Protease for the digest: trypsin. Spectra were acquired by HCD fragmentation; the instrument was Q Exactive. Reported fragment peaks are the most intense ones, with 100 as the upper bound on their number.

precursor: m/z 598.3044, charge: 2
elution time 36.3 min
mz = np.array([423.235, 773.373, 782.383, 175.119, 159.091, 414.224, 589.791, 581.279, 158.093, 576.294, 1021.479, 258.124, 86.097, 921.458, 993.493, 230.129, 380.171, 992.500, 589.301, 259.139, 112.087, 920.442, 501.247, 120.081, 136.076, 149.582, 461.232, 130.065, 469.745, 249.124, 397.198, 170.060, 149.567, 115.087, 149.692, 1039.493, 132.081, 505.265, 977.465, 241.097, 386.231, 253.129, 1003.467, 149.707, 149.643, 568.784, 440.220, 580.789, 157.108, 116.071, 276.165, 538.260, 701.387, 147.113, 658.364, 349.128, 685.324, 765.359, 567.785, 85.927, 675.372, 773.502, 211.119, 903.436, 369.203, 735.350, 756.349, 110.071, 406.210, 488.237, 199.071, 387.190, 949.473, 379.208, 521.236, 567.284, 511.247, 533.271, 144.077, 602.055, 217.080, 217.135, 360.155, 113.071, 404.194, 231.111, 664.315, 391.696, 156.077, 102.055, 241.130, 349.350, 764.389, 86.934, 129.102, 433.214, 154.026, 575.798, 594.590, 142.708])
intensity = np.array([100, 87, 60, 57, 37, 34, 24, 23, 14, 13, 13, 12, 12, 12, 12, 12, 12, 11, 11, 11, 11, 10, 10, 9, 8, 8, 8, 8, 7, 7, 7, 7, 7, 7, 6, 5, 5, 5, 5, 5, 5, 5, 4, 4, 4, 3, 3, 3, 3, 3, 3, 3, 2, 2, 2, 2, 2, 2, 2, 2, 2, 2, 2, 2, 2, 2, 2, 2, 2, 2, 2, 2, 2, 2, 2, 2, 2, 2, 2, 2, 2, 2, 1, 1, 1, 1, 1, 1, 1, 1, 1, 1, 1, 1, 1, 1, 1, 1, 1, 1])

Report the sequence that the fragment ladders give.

The precursor ion at m/z 598.3044 carries charge 2+, so its neutral mass is 1194.594 Da.

With water plus a proton (19.018) as the starting point, the y ladder from the C-terminus reads:
y1 175.119: +156.101 = R
y2 276.165: +101.046 = T
y3 423.235: +147.070 = F
y4 538.260: +115.025 = D
y5 685.324: +147.064 = F
y6 782.383: +97.059 = P
End of the y ladder to MH+: 413.22 = a gap (residues unknown)

Stepping through the b ions from the N-terminus, beginning from a proton (1.007):
b2 258.124: +257.117 = a gap consistent with A + W, or E + Q
b3 414.224: +156.100 = R
b(n) 773.373: +359.149 = a gap (residues unknown)
b(n) 920.442: +147.069 = F
b(n) 1021.479: +101.037 = T
Step from the final b ion to the whole peptide (MH+ - H2O): 156.11 = R

What the steps support is {257.117}RPFDFTR; they leave the rest open.

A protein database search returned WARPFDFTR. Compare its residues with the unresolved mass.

Gap 257.117 -> WA (257.116)
Total: 1194.593 Da calculated, 1194.594 Da from the precursor.

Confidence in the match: very strong
Peak assignments: {"112.087": "imm(R-NH3)", "120.081": "imm(F)", "157.108": "y1-H2O", "158.093": "y1-NH3", "159.091": "imm(W)", "175.119": "y1", "230.129": "a2", "231.111": "int. FT-H2O", "249.124": "int. FT", "258.124": "b2", "259.139": "y2-NH3", "276.165": "y2", "360.155": "int. PFD", "386.231": "a3", "387.190": "b6++", "391.696": "y6++", "397.198": "b3-NH3", "406.210": "y3-NH3", "414.224": "b3", "423.235": "y3", "461.232": "y7-NH3++", "469.745": "y7++", "505.265": "y8++", "511.247": "b8++", "521.236": "y4-NH3", "538.260": "y4", "589.301": "precursor-H2O++", "589.791": "precursor-NH3++", "685.324": "y5", "756.349": "b6-NH3", "765.359": "y6-NH3", "773.373": "b6", "782.383": "y6", "920.442": "b7", "921.458": "y7-NH3", "992.500": "y8-NH3", "993.493": "a8", "1021.479": "b8"}